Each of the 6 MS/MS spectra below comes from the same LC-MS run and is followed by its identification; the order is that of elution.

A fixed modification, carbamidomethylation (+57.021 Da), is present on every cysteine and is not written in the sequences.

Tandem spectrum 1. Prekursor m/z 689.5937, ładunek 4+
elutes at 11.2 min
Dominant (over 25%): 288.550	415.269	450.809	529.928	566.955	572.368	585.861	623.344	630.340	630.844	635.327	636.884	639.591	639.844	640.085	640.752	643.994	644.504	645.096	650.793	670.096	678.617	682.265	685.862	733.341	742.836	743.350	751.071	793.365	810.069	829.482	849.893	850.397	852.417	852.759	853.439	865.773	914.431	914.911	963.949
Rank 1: TVKTKDGVVEITGKHEERQDEHGY
Match confidence: high
Modified residues: none
Bonds covered: 8 of 23
Protein's organism: Homo sapiens
Neutral mass: 2754.346 Da
Fragment matches: y14+++ at 566.955 | b11++ at 585.861 | y19+++ at 733.341 | y12++ at 742.836 | y12++ isotope at 743.350 | b20+++ at 751.071 | y13++ at 793.365 | b8 at 829.482 | y14++ at 849.893 | y14++ isotope at 850.397 | y22+++ at 852.417 | y22+++ isotope at 852.759 | b16-NH3++ at 853.439 | y15++ at 914.431 | y16++ at 963.949

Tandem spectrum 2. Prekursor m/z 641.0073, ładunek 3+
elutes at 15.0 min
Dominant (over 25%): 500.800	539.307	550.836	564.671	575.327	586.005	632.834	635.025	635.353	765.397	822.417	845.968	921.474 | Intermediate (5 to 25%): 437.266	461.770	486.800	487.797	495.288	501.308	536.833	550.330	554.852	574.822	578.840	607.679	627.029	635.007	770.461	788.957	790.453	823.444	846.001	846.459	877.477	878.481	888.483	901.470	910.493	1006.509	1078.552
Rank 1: TEDSKRIAVVGEGREKF
Match confidence: high
Modified residues: none
Bonds covered: 7 of 16
Protein's organism: Homo sapiens
Neutral mass: 1920.000 Da
Fragment matches: b11++ at 578.840 | parent-H2O+++ at 635.007 | parent-NH3+++ at 635.353 | y6 at 765.397 | y7 at 822.417 | y15++ at 845.968 | y15++ isotope at 846.459 | b16++ at 878.481 | b8 at 901.470 | y16++ at 910.493 | y8 at 921.474

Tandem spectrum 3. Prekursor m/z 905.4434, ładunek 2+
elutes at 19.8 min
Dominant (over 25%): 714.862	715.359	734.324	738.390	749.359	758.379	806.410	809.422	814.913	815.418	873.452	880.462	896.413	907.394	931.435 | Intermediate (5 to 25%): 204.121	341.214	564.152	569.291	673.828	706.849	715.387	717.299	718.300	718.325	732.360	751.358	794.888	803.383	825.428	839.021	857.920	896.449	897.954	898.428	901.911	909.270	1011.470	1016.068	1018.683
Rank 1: VANTSNM[Oxidation]PVAAREASIY
Match confidence: high
Modified residues: oxidation on M7
Bonds covered: 7 of 16
Protein's organism: Homo sapiens
Neutral mass: 1808.872 Da
Fragment matches: b6-H2O at 569.291 | b14++ at 714.862 | b14++ isotope at 715.359 | b7-NH3 at 717.299 | b7 at 734.324 | y6 at 738.390 | b15-H2O++ at 749.359 | b15++ at 758.379 | b16-NH3++ at 806.410 | y7 at 809.422 | b16++ at 814.913 | b16++ isotope at 815.418 | parent-CH4SO++ at 873.452 | y8 at 880.462 | parent-H2O++ at 896.449

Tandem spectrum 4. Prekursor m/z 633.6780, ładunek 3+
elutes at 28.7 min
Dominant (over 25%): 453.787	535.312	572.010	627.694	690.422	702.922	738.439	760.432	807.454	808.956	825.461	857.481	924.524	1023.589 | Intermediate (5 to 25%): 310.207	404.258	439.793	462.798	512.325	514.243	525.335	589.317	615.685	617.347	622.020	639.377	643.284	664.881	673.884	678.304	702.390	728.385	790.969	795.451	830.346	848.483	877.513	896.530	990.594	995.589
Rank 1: QGPPDTAEIIKTLPQKY
Match confidence: high
Modified residues: none
Bonds covered: 8 of 16
Protein's organism: Homo sapiens
Neutral mass: 1898.012 Da
Fragment matches: y4 at 535.312 | b12-H2O++ at 617.347 | parent-H2O+++ at 627.694 | b13-H2O++ at 673.884 | y12++ at 702.922 | y13++ at 760.432 | b15++ at 795.451 | y14++ at 808.956 | y15-H2O++ at 848.483 | y15++ at 857.481 | y7 at 877.513 | y8 at 990.594

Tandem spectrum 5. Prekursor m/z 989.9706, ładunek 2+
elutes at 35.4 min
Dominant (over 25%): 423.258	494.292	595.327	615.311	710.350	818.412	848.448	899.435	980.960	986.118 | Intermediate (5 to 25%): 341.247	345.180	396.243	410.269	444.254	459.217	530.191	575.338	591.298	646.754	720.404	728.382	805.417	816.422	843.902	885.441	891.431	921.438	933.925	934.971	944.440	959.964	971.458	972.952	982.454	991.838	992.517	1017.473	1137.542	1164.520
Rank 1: IGGLSFETTEESLRNYY
Match confidence: high
Modified residues: none
Bonds covered: 7 of 16
Protein's organism: Homo sapiens
Neutral mass: 1977.927 Da
Fragment matches: internal EESL at 459.217 | b6 at 575.338 | y4 at 615.311 | y5 at 728.382 | b8 at 805.417 | b16++ at 899.435 | y7 at 944.440 | parent-H2O++ at 980.960 | b10-H2O at 1017.473 | b11 at 1164.520

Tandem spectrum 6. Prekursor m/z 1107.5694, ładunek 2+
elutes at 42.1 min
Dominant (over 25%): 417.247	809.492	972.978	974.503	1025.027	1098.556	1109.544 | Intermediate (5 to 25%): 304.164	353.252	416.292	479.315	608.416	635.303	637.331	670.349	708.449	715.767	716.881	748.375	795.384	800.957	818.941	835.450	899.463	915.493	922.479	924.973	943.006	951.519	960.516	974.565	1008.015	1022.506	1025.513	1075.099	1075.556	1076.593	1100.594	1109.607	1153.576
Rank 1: LGVM[Oxidation]PAYSAAEDALTTKLVTF
Match confidence: high
Modified residues: oxidation on M4
Bonds covered: 7 of 20
Protein's organism: Homo sapiens
Neutral mass: 2213.124 Da
Fragment matches: b7 at 748.375 | y17++ at 899.463 | b18++ at 924.973 | y18++ at 972.978 | b19++ at 974.503 | y19++ at 1022.506 | b20++ at 1025.027 | b20++ isotope at 1025.513 | parent-CH4SO++ at 1075.556 | parent-H2O++ at 1098.556

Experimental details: Biological source: Homo sapiens. Conditions of this sample: material: neural retina; clinical group: healthy (no visual impairment). The protein sample was treated with chymotrypsin for digestion. The instrument used was timsTOF Pro 2.